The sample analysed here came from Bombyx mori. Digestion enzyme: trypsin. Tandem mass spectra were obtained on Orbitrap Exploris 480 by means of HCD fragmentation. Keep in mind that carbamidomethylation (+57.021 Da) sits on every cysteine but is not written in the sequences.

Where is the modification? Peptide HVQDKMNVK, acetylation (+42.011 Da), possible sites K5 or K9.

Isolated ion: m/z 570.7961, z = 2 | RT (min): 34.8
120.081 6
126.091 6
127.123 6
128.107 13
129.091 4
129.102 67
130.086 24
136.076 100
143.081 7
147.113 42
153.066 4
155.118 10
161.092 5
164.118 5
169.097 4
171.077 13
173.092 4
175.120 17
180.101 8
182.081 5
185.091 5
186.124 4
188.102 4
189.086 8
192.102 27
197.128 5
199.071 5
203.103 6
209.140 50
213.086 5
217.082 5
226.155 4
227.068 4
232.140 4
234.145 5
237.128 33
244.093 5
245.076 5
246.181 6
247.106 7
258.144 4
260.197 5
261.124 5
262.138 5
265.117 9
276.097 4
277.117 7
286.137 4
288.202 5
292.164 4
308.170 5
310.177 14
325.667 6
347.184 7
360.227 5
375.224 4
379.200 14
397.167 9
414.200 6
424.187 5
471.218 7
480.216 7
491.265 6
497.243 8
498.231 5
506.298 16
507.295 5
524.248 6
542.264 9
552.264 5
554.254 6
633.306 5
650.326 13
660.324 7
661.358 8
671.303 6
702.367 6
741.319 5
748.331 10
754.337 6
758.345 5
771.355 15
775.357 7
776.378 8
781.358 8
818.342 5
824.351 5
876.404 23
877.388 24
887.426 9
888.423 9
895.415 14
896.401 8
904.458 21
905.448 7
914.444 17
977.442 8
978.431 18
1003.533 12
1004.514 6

The site turns out to be K5: HVQDK[+42.0106]MNVK. Modification at K5 explains y1 at 147.113, b5 at 650.326 and b7 at 895.415; modification at K9 does not.

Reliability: 90%
Interpreted peaks: 147.113: y1, 246.181: y2, 360.227: y3, 491.265: y4, 661.358: y5, 904.458: y7, 1003.533: y8, 480.216: b4, 650.326: b5, 325.667: b5²⁺, 781.358: b6, 895.415: b7, 129.102: y1-H2O, 130.086: y1-NH3, 887.426: y7-NH3, 347.184: b3-H2O, 633.306: b5-NH3, 877.388: b7-H2O, 977.442: b8-NH3, 209.140: a2, 414.200: int. QDK[+42.0106], 126.091: immonium K(ac)-NH3, 888.423: y7-NH3 isotope